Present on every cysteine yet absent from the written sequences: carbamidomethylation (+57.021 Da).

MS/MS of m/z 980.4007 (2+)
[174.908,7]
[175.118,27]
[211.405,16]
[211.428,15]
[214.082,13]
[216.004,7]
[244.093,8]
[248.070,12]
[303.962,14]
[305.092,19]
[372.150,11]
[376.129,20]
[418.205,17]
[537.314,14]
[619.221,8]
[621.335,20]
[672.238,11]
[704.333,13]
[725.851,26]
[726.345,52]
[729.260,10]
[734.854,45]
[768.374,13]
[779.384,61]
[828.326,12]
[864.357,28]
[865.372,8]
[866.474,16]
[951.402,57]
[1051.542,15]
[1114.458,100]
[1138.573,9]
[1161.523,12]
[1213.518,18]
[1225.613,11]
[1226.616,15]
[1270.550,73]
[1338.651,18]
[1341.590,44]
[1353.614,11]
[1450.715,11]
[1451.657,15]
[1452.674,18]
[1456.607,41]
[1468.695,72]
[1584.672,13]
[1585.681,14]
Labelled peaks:
  175.118 y1 +R
  418.205 y3 +NE
  704.333 y6 +SAQ
  864.357 y7 +C
  951.402 y8 +S
  1114.458 y9 +Y
  1213.518 y10 +V
  1270.550 y11 +G
  1341.590 y12 +A
  1456.607 y13 +D
  1584.672 y14 +Q
  248.070 b2 +SC
  305.092 b3 +G
  376.129 b4 +A
  619.221 b6 +QD
  672.238 b7-18
  729.260 b8-18
  828.326 b9-18
  244.093 QD internal
  372.150 QNE internal
  1585.681 y14 M+1
Proposed peptide: SCGAQDAGVYSCSAQNER (99%)
Modifications: only the fixed ones
Molecular formula: C75H118N26O32S2
Monoisotopic mass: 1958.7847 Da
Bonds covered: 13 of 17
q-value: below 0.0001
Protein: Striated muscle-specific serine/threonine-protein kinase (Speg, Q62407)
Measured neutral mass: 1958.787 Da

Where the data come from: The sample derives from Mus musculus. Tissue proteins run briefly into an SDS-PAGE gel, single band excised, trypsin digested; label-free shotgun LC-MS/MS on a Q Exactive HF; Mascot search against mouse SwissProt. Digestion of the proteins employed trypsin. For these measurements the instrument was Q Exactive HF and fragmentation was done by HCD.